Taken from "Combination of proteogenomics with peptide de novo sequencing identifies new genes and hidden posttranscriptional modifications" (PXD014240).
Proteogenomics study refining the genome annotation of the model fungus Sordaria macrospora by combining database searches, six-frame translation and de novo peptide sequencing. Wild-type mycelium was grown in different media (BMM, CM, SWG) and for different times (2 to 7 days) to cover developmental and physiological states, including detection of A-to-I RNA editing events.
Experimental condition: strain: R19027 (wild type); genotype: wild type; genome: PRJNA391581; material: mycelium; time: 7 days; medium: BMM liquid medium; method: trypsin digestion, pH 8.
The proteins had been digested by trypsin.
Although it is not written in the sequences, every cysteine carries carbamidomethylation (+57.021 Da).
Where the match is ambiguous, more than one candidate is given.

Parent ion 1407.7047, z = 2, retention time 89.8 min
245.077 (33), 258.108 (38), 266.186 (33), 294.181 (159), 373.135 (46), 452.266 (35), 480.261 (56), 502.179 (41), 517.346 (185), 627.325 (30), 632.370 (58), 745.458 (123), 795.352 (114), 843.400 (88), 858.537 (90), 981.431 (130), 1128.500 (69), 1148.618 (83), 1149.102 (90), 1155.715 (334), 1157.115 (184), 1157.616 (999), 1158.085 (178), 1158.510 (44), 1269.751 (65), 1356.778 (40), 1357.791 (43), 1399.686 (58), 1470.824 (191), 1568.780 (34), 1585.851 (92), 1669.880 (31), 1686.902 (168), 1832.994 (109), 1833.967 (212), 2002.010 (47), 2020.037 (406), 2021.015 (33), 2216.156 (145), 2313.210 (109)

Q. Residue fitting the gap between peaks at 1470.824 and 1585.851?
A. The separation is 115.027, consistent with aspartate (D) at residue mass 115.027.

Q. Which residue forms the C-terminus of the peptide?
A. R (arginine).

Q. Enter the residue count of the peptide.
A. It contains 24 residues.

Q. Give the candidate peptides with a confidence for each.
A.
1. DEQEPPVWFTDNSNPSLILDTIKR	firm, 99%

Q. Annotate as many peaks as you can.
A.
mz,ion
517.346,y4
632.370,y5
745.458,y6
858.537,y7
1155.715,y10
1269.751,y11
1356.778,y12
1470.824,y13
1585.851,y14
1686.902,y15
1833.967,y16
2020.037,y17
2216.156,y19
2313.210,y20
1157.115,y20^2
245.077,b2
373.135,b3
502.179,b4
795.352,b7
981.431,b8
1128.500,b9
1669.880,y15-17
258.108,int. EQ
294.181,int. PPV
480.261,int. PPVW
627.325,int. PPVWF
1357.791,y12 iso1

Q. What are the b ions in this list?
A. b2, b3, b4, b7, b8 and b9.